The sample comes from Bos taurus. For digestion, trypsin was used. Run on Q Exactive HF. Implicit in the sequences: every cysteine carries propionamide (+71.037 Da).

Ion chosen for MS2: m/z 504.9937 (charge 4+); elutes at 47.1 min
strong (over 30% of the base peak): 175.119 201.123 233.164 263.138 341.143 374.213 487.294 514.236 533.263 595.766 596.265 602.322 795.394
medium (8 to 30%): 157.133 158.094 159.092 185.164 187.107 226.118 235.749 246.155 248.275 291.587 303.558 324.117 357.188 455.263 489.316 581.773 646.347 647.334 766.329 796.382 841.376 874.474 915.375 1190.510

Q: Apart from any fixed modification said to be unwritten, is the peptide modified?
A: No modification to report.

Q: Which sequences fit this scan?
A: {"KYEAPDHWYPQDLQAR": "99%"}

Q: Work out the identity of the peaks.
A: {"y1": 175.119, "y2": 246.155, "y3": 374.213, "y4": 487.294, "y5": 602.322, "b7": 841.376, "b8 2+": 514.236, "b9": 1190.510, "b9 2+": 595.766, "y1-NH3": 158.094, "y3-NH3": 357.188, "int PQ": 226.118, "int PQD": 341.143, "immonium W": 159.092, "b9 2+ iso1": 596.265}

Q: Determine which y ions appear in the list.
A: y1, y2, y3, y4 and y5.

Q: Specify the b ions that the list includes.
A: b7, b8 and b9.

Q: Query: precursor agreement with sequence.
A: The m/z calculates to 504.9945, so the error is -1.6 ppm.

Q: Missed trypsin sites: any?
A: Yes, 1; the enzyme did not cut after K1.